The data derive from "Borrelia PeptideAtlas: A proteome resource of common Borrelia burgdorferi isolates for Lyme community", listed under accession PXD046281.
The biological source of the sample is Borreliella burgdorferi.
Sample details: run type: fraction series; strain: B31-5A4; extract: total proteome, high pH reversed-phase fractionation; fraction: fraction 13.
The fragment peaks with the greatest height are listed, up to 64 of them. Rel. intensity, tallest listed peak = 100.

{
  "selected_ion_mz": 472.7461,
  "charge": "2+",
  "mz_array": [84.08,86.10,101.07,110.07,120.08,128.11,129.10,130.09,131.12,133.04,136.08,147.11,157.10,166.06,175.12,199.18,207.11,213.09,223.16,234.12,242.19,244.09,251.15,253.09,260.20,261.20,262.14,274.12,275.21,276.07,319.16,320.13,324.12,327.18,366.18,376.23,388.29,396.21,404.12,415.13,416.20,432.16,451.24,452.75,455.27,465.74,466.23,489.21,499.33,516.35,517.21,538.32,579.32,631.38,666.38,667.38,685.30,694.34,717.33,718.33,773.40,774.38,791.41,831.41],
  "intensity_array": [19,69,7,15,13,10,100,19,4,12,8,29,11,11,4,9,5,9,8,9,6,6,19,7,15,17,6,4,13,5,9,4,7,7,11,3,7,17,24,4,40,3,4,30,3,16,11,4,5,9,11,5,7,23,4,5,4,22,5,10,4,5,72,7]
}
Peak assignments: no ion series assigned
Sequence: no reliable match
Observed mass: 943.478 Da